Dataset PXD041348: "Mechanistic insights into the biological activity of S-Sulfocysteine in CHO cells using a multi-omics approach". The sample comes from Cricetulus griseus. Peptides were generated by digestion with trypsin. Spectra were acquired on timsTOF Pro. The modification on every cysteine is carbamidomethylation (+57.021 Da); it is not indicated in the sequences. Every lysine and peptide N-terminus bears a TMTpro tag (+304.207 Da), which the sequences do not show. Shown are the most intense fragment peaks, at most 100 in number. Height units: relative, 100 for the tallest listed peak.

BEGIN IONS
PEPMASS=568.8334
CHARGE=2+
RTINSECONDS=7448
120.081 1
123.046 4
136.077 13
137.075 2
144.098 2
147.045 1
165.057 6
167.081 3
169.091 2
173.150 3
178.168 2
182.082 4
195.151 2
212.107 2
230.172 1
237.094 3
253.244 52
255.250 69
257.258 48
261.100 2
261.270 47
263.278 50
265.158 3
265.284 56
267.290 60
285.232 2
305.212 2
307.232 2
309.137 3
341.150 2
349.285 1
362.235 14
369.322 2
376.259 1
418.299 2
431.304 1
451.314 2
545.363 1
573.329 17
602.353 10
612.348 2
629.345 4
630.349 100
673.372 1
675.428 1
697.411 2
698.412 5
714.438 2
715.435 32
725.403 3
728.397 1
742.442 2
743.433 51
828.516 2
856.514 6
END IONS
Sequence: GPNGLLVY (confidence 98%)
Chemical formula: C47[13C]7H86N10[15N]2O14
Precursor error: -3.5 ppm
Bond coverage: 6 of 7
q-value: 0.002
Observed mass: 1135.652 Da
Peptide ends: one end was not made by the enzyme
Residues the ladder does not order: P2-N3
Peak identities: {"imm Y": 136.077, "y1": 182.082, "whole tag": 305.212, "b1": 362.235, "b3": 573.329, "a4": 602.353, "b4-H2O": 612.348, "b4": 630.349, "a5": 715.435, "b5": 743.433, "b6": 856.514}